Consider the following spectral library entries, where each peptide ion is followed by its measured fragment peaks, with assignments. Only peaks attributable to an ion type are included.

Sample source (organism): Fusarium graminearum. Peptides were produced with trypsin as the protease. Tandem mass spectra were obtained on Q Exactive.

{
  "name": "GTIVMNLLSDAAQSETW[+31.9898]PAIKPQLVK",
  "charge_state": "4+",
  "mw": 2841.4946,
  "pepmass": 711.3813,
  "data": [[200.103, 9, "internal-AQ"], [200.139, 13, "internal-NL-CO"], [203.066, 6, "internal-SD"], [217.083, 12, "internal-SE"], [228.135, 8, "internal-NL"], [246.091, 23, "internal-MN"], [246.181, 7, "y2"], [254.150, 51, "b3-H2O"], [272.162, 18, "b3"], [274.104, 16, "internal-SDA"], [320.124, 8, "internal-TW[+31.9898]"], [339.202, 9, "internal-PQL"], [341.219, 11, "internal-NLL"], [343.233, 6, "a4"], [359.175, 20, "internal-MNL"], [359.265, 6, "y3"], [371.228, 19, "b4"], [438.271, 7, "internal-PQLV"], [467.299, 7, "internal-IKPQ"], [472.259, 6, "internal-MNLL"], [497.328, 21, "y9++"], [536.197, 6, "internal-SETW[+31.9898]"], [584.378, 56, "y5"], [597.848, 8, "y10-NH3++"], [606.363, 6, "y10++"], [656.884, 20, "y11++"], [721.404, 11, "y12++"], [729.395, 10, "b7"], [764.924, 56, "y13++"], [819.950, 14, "y14-H2O++"], [820.440, 25, "y14-NH3++"], [825.555, 10, "y7"], [828.952, 12, "y14++"], [829.452, 16, "y14++ 13C"], [864.469, 8, "y15++"], [864.975, 11, "y15++ 13C"], [896.592, 8, "y8"], [992.512, 7, "y18-NH3++"], [993.649, 100, "y9"], [1001.024, 7, "y18++"], [1194.688, 6, "y10-NH3"], [1211.720, 8, "y10"], [1312.753, 11, "y11"], [1313.766, 11, "y11 13C"], [1528.843, 12, "y13"]]
}
Confidence: high, 90%